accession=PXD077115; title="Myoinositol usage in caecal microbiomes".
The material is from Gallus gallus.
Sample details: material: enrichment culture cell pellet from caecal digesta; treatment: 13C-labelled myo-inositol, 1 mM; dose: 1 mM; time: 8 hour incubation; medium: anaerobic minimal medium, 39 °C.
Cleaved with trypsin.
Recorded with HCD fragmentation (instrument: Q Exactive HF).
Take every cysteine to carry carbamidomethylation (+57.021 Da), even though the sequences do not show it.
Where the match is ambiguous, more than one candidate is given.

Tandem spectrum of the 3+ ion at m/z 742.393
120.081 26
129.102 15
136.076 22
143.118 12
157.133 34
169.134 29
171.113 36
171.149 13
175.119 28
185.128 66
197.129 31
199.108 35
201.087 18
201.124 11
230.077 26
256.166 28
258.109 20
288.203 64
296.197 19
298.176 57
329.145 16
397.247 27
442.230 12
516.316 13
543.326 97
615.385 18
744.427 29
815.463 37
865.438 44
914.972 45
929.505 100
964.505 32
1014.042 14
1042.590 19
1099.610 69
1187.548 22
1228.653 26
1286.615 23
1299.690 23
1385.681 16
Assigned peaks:
175.119 y1
543.326 y5
865.438 y16(2+)
914.972 y17(2+)
964.505 y18(2+)
1014.042 y19(2+)
199.108 b2
298.176 b3
397.247 b4
171.113 a2
256.166 internal-VVG
296.197 internal-PVV
First choice: TPVVVGSALCALQDRDPTLGR [90%]
Explained intensity: 36%
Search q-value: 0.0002
From protein: Elongation factor Tu, mitochondrial (TUFM, P84172)
Protein positions: 203-223
Protein's organism: Gallus gallus
Measured neutral mass: 2224.157 Da
Order not fixed by the main ion series: T1-P2, G6-D16, P17-G20